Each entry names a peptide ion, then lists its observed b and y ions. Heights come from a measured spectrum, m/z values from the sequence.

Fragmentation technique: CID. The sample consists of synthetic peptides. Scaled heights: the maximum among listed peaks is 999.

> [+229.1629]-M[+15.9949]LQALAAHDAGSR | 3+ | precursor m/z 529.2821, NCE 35
175.119 40 y1
253.122 60 y5++
262.151 20 y2
319.172 80 y3
321.651 649 y6++
357.170 300 y7++
377.206 130 b1
390.210 639 y4
392.688 310 y8++
449.230 230 y9++
484.749 230 y10++
490.290 180 b2
505.237 999 y5
541.305 270 b8++
548.778 100 y11++
598.818 689 b9++
605.320 70 y12++
618.348 200 b3
634.337 100 b10++
642.295 799 y6
662.848 50 b11++
689.385 729 b4
706.364 70 b12++
713.333 559 y7
784.370 569 y8
802.469 220 b5
873.507 180 b6
897.454 40 y9
944.544 310 b7
968.491 50 y10

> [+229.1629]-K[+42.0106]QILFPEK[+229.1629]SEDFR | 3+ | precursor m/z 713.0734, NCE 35
322.187 240 y2
400.276 20 b1
505.777 10 y6++
528.334 30 b2
618.825 30 y8++
641.418 30 b3
692.359 10 y9++
742.966 20 b8++
754.502 40 b4
805.443 10 y11++
851.003 40 b10++
869.472 20 y12++
901.571 40 b5
908.516 999 b11++
982.051 30 b12++
1236.642 10 y8

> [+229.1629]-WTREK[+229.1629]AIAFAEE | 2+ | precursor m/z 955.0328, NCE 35
416.250 20 b1
517.297 20 b2
566.246 20 y5
615.872 90 b6++
672.414 260 b7++
673.398 60 b3
679.330 30 y6
707.932 539 b8++
747.412 40 y11++
750.367 40 y7
781.466 539 b9++
802.441 130 b4
816.985 470 b10++
881.506 999 b11++
1107.625 70 y8
1159.699 20 b5
1230.736 30 b6
1236.667 30 y9
1343.820 30 b7
1414.857 40 b8
1493.816 20 y11
1561.926 10 b9

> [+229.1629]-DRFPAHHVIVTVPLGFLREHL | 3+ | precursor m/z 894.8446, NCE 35
345.197 90 b1
477.261 30 b6++
501.298 10 b2
541.311 30 y9++
545.791 300 b7++
554.305 20 y4
590.846 10 y10++
595.325 350 b8++
648.367 20 b3
651.867 270 b9++
667.389 30 y5
690.904 20 y12++
701.401 390 b10++
745.419 40 b4
747.446 30 y13++
751.925 110 b11++
796.980 30 y14++
801.459 280 b12++
814.457 110 y6
816.457 70 b5
849.986 70 b13++
865.509 70 y15++
871.478 140 y7
906.528 30 b14++
934.039 20 y16++
935.038 30 b15++
953.515 120 b6
969.557 20 y17++
984.562 40 y8
1008.573 30 b16++
1018.084 20 y18++
1065.115 50 b17++
1081.615 999 y9
1090.574 30 b7
1091.618 50 y19++
1143.165 40 b18++
1169.668 70 y20++
1180.684 90 y10
1189.643 30 b8
1207.687 30 b19++
1281.731 160 y11
1380.800 100 y12
1401.795 10 b10
1493.884 100 y13
1592.952 30 y14
1601.911 10 b12

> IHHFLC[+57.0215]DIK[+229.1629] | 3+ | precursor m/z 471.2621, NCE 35
245.184 40 y2++
251.150 30 b2
268.142 20 b4++
302.697 10 y3++
324.684 70 b5++
376.276 999 y1
382.712 200 y4++
388.209 40 b3
404.700 340 b6++
439.254 80 y5++
489.360 260 y2
512.789 90 y6++
518.755 749 b8++
535.278 60 b4
581.318 70 y7++
604.387 270 y3
648.362 160 b5
649.847 130 y8++
764.417 50 y4
808.392 20 b6
923.419 90 b7

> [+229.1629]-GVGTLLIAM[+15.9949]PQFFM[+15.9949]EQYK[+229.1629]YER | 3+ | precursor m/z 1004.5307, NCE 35
657.413 250 b5
770.497 500 b6
883.581 250 b7
954.619 999 b8
955.969 749 y12++
987.546 500 y5
1101.654 500 b9

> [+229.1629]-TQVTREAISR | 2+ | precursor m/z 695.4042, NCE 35
262.151 74 y2
331.218 148 b1
375.235 37 y3
408.250 74 b5++
416.735 148 y7++
446.272 592 y4
459.276 222 b2
466.270 74 y8++
472.772 37 b6++
508.290 148 b7++
530.299 222 y9++
558.345 296 b3
564.832 333 b8++
575.315 296 y5
608.348 999 b9++
659.393 518 b4
731.416 37 y6
815.494 222 b5
832.464 74 y7
931.532 37 y8
944.536 444 b6
1015.573 148 b7
1059.591 37 y9
1128.657 259 b8
1215.689 629 b9

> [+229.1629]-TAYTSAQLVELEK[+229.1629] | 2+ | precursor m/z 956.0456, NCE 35
331.218 240 b1
376.276 684 y1
402.255 351 b2
505.318 407 y2
544.332 74 y7++
565.318 684 b3
579.850 19 y8++
618.402 851 y3
623.366 92 y9++
666.366 462 b4
673.890 37 y10++
747.445 999 y4
753.398 500 b5
755.422 37 y11++
824.435 481 b6
846.513 740 y5
952.494 19 b7
959.597 148 y6
1065.578 796 b8
1087.656 426 y7
1158.693 370 y8
1164.646 740 b9
1245.725 500 y9
1293.689 684 b10
1346.773 629 y10
1406.773 314 b11
1509.836 389 y11
1535.815 611 b12
1580.873 351 y12

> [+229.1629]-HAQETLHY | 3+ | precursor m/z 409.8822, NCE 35
182.081 417 y1
184.118 55 b1++
219.637 88 b2++
267.140 33 y4++
283.666 505 b3++
319.140 274 y2
331.661 165 y5++
348.187 219 b4++
367.229 593 b1
395.690 318 y6++
398.711 747 b5++
431.209 77 y7++
432.224 165 y3
438.266 274 b2
455.253 219 b6++
523.783 999 b7++
533.272 318 y4
566.325 132 b3
662.314 329 y5
695.367 11 b4
790.373 22 y6
796.415 44 b5
909.499 121 b6

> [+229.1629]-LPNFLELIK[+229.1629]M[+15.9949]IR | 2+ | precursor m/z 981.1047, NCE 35
343.254 500 b1
435.238 20 y3
440.307 20 b2
554.350 50 b3
574.357 20 y7++
630.899 20 y8++
701.418 80 b4
704.433 20 y9++
763.989 60 b9++
792.496 140 y4
809.981 909 y11++
814.502 130 b5
837.507 70 b10++
894.049 70 b11++
905.580 80 y5
943.545 220 b6
1018.664 110 y6
1056.629 80 b7
1147.707 90 y7
1169.713 80 b8
1260.791 100 y8
1407.859 30 y9
1521.902 30 y10
1526.971 40 b9
1618.955 999 y11
1674.006 20 b10
1787.091 100 b11

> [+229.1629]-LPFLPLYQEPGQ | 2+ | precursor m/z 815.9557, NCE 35
301.151 509 y3
343.254 100 b1
430.193 110 y4
558.252 150 y5
587.375 160 b3
700.460 559 b4
721.315 130 y6
797.512 579 b5
910.596 140 b6
931.452 450 y8
1044.536 120 y9
1073.660 210 b7
1201.718 230 b8
1288.657 140 y11
1330.761 999 b9
1484.835 20 b11

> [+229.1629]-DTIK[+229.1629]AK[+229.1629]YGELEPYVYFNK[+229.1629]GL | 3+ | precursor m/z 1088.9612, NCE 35
345.197 20 b1
446.245 10 b2
546.381 30 y3
559.329 10 b3
660.424 60 y4
672.945 50 b6++
754.476 40 b7++
782.987 100 b8++
807.493 90 y5
847.508 450 b9++
904.050 180 b10++
916.587 50 b4
961.001 10 y14++
968.572 999 b11++
970.556 220 y6
987.624 40 b5
1017.098 120 b12++
1069.624 40 y7
1098.630 80 b13++
1139.630 30 y15++
1148.164 100 b14++
1175.148 80 y16++
1229.695 50 b15++
1232.688 30 y8
1303.230 20 b16++
1329.740 549 y9
1344.882 20 b6
1353.777 60 y17++
1360.251 30 b17++
1410.319 10 y18++
1458.783 90 y10
1460.843 70 y19++
1507.945 10 b7
1538.880 10 b18++
1571.867 70 y11
1694.009 10 b9
1757.931 30 y13
1807.093 10 b10
1920.995 20 y14
1936.136 40 b11